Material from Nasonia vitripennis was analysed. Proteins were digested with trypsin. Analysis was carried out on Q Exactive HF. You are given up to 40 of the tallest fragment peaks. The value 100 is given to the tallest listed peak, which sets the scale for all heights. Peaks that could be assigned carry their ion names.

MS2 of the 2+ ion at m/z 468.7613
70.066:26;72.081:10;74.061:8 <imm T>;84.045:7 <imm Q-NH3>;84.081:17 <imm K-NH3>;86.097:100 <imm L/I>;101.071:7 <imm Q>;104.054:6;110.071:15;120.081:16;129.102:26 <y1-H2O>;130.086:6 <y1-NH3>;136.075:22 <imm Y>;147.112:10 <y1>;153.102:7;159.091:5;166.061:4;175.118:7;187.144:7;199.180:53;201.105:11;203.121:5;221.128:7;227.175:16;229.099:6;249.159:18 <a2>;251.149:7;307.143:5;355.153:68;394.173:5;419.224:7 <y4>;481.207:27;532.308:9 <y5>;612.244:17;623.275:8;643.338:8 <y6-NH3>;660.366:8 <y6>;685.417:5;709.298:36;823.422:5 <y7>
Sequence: IYQLGNTK
Match confidence: almost certain, 99%
Elemental formula: C42H69N11O13
Calculated monoisotopic mass: 935.5076 Da
Intensity explained: 40%
Bonds covered: 5 of 7
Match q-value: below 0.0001
Protein: Plus3 domain-containing protein (A0A7M7T731)
Organism: Nasonia vitripennis
Precursor neutral mass: 935.508 Da
Likely co-fragmented peptide: ILPMSSC(cam)K [z=2] - 227.175 (b2), 307.143 (y2), 394.173 (y3), 481.207 (y4), 612.244 (y5), 709.298 (y6)